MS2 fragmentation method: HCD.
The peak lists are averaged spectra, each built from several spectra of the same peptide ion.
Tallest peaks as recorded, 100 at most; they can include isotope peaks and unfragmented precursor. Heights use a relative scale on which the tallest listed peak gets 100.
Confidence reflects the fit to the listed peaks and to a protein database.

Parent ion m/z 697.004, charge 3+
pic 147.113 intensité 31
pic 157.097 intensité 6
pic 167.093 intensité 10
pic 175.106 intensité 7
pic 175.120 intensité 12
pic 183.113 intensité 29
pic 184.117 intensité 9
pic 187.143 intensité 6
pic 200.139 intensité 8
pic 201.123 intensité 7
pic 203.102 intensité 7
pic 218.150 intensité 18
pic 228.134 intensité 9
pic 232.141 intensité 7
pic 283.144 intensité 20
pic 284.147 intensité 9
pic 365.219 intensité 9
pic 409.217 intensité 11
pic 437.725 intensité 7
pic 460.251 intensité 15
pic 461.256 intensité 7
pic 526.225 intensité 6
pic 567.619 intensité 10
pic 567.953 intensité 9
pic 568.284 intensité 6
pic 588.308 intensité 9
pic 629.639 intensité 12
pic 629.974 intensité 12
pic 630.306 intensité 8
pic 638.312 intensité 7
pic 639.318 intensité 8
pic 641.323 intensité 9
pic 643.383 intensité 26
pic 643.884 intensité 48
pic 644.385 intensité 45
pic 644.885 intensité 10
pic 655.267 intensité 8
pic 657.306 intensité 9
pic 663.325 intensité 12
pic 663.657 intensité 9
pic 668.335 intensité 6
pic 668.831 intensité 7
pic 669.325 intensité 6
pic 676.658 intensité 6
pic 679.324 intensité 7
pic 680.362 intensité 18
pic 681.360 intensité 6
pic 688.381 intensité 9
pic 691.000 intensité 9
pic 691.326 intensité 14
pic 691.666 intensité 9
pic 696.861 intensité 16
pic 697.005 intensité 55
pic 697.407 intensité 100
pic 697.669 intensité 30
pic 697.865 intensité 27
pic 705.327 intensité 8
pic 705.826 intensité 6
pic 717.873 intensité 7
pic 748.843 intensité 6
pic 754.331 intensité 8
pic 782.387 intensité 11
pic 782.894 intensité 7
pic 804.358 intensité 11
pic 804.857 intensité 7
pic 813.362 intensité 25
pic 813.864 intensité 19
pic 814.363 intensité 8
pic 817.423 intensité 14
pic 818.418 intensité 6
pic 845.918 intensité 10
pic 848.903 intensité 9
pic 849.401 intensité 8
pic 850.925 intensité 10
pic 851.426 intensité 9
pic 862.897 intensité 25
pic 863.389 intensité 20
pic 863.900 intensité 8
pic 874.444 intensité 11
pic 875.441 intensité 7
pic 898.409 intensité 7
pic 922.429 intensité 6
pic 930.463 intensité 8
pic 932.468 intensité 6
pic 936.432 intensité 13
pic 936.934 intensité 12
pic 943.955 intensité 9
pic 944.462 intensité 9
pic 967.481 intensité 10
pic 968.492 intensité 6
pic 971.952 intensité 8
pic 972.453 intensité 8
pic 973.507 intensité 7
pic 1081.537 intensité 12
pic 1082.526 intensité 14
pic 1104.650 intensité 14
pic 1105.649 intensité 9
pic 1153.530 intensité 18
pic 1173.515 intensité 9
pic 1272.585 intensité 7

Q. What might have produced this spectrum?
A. TTGEHEVS[Carbamidomethyl]FQVHSEVFAK, confident, 99%

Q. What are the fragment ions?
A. 147.113 y(1) | 218.150 y(2) | 365.219 y(3) | 183.113 y(3) 2+ | 680.362 y(6) | 817.423 y(7) | 409.217 y(7) 2+ | 668.335 y(11) 2+ | 717.873 y(12) 2+ | 782.387 y(13) 2+ | 850.925 y(14) 2+ | 943.955 y(16) 2+ | 629.639 y(16) 3+ | 663.325 y(17) 3+ | 203.102 b(2) | 526.225 b(5) | 655.267 b(6) | 754.331 b(7) | 1173.515 b(10) | 1272.585 b(11) | 705.327 b(12) 2+ | 748.843 b(13) 2+ | 813.362 b(14) 2+ | 862.897 b(15) 2+ | 936.432 b(16) 2+ | 971.952 b(17) 2+ | 200.139 y(2)-H2O | 201.123 y(2)-NH3 | 804.358 b(14)-H2O 2+ | 175.106 a(2) | 691.000 precursor-H2O 3+ | 691.326 precursor-NH3 3+ | 697.005 precursor 3+ | 228.134 int(QV) | 629.974 y(16) 3+ 13C | 630.306 y(16) 3+ 13C2 | 663.657 y(17) 3+ 13C | 668.831 y(11) 2+ 13C | 669.325 y(11) 2+ 13C2 | 681.360 y(6) 13C | 691.666 precursor-NH3 3+ 13C | 705.826 b(12) 2+ 13C | 782.894 y(13) 2+ 13C | 804.857 b(14)-H2O 2+ 13C | 813.864 b(14) 2+ 13C | 814.363 b(14) 2+ 13C2 | 818.418 y(7) 13C | 851.426 y(14) 2+ 13C | 863.389 b(15) 2+ 13C | 863.900 b(15) 2+ 13C2 | 936.934 b(16) 2+ 13C | 944.462 y(16) 2+ 13C | 972.453 b(17) 2+ 13C